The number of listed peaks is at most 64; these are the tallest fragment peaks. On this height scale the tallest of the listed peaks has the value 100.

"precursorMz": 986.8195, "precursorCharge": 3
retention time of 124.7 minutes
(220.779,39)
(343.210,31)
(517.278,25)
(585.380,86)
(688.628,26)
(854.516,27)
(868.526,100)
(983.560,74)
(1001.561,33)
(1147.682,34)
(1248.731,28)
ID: [TMT6plex]-ELILS[Phospho]SEPS[Phospho]PAVTPVT[Phospho]PTTLIAPR
Match confidence: 0.45
Next best: [TMT6plex]-ELILSS[Phospho]EPS[Phospho]PAVTPVT[Phospho]PTTLIAPR - 0.30; [TMT6plex]-ELILSSEPS[Phospho]PAVT[Phospho]PVT[Phospho]PTTLIAPR - 0.10; other - 0.15
Protein match: Sorting nexin-2 (Snx2, Q9CWK8); Location: 89-112; Species: Mus musculus
What each peak is (first sequence):
y3 343.210
b3 585.380
b6-H3PO4 854.516
y8 868.526
b7-H3PO4 983.560
y11-H3PO4 1147.682
y12-H3PO4 1248.731

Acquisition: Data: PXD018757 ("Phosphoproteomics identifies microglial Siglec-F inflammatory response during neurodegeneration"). Sample: Mus musculus. Sample conditions: method: TMT labelled, phosphopeptide enrichment, LC-MS/MS. For digestion, trypsin was used. Precursor fragmentation: HCD.